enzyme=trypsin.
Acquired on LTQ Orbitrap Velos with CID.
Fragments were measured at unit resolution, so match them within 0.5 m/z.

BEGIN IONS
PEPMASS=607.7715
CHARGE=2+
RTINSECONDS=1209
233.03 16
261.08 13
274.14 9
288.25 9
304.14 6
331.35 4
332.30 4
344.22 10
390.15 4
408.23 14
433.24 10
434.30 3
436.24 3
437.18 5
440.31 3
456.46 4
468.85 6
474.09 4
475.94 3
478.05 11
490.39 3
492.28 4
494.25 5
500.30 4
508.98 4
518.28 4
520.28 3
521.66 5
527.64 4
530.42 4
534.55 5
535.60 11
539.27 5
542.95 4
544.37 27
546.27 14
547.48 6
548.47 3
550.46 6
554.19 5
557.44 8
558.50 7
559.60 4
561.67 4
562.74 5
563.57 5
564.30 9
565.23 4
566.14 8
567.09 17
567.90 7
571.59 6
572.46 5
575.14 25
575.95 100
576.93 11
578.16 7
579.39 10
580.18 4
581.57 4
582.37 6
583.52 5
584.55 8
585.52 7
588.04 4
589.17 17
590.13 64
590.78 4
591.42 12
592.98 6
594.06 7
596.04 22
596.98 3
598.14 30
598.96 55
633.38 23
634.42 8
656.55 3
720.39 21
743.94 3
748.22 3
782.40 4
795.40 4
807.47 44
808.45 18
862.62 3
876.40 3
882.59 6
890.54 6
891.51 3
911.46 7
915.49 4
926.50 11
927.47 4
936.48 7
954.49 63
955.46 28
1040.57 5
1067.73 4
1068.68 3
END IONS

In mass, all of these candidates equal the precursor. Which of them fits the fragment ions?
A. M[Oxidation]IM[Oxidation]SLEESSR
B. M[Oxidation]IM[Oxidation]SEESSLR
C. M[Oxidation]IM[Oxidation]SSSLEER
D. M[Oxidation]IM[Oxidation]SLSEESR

M[Oxidation]IM[Oxidation]SSSLEER, candidate C.

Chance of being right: 99%
Peaks accounted for: 261.08 is b(2); 304.14 is y(2); 390.15 is b(3)-H2O; 408.23 is b(3); 433.24 is y(3); 434.30 is y(3) isotope; 478.05 is y(8)++; 546.27 is y(4); 564.30 is b(5)-H2O; 565.23 is b(5)-H2O isotope; 582.37 is b(5); 598.96 is precursor-H2O++; 633.38 is y(5); 634.42 is y(5) isotope; 720.39 is y(6); 782.40 is b(7); 807.47 is y(7); 808.45 is y(7) isotope; 911.46 is b(8); 936.48 is y(8)-H2O; 954.49 is y(8); 955.46 is y(8) isotope; 1040.57 is b(9)